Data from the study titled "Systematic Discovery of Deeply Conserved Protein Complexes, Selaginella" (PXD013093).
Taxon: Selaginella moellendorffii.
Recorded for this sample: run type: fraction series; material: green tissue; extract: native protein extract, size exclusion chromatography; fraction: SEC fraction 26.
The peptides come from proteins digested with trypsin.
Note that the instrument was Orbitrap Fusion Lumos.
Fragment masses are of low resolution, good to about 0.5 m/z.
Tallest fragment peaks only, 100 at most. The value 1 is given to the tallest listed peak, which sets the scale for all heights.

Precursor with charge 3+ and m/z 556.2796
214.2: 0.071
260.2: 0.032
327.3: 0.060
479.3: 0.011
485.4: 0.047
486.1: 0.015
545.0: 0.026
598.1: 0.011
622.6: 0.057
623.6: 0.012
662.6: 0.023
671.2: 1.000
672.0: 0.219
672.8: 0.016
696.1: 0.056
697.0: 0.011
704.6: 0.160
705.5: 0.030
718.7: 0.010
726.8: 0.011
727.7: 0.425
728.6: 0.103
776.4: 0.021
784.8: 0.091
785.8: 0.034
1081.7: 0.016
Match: VNLPNGDMVGHTGDLK
Confidence: fairly high, 90%
Modifications: none
Chemical formula: C70H115N21O24S
Monoisotopic mass: 1665.8145 Da
Precursor error: +1.5 ppm
Cleavages seen: 5 of 15
Precursor neutral mass: 1665.817 Da
Order not fixed by the main ion series: N5-D14, L15-K16
Peak identities:
260.2	y2
622.6	y12++
671.2	y13++
727.7	y14++
485.4	y14+++
784.8	y15++
214.2	b2
327.3	b3
704.6	b14++